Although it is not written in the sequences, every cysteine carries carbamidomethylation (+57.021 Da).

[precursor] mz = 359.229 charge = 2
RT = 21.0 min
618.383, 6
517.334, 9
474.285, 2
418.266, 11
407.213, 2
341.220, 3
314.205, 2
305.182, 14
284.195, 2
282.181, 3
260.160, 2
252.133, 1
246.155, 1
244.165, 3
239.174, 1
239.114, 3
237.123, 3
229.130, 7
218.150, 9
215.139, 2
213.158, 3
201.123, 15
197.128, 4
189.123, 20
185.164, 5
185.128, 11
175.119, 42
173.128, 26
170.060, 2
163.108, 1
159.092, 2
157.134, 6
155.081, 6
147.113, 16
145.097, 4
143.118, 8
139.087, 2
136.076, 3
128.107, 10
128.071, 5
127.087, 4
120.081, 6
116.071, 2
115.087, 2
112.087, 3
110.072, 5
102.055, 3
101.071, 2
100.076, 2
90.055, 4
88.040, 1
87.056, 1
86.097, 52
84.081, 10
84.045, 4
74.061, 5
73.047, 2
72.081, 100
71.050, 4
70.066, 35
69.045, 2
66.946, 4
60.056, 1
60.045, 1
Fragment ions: 147.113 [y1+]; 218.150 [y2+]; 305.182 [y3+]; 418.266 [y4+]; 517.334 [y5+]; 618.383 [y6+]; 201.123 [b2+]; 282.181 [b3-H2O+]; 173.128 [a2+]; 185.164 [VL-CO internal]; 213.158 [VL internal]; 314.205 [TVL internal]; 60.045 [imm(S)]; 72.081 [imm(V)]; 74.061 [imm(T)]; 84.081 [imm(K-NH3)]; 86.097 [imm(L/I)]
Sequence: VTVLSAK [very strong]
Intensity explained: 54%
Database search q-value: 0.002
Order not shown by the fragments: none

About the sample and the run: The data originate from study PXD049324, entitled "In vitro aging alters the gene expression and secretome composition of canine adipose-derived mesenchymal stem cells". Taxon: Canis lupus familiaris. Sample details: strain: adipose-derived mesenchymal stem cells; material: secretome (conditioned culture medium); health: healthy donor; medium: serum-free DMEM low glucose, 48 h; extract: TCA/deoxycholate protein precipitation, trypsin digest. Proteins were subjected to digestion with trypsin. Note that the instrument was Q Exactive Plus.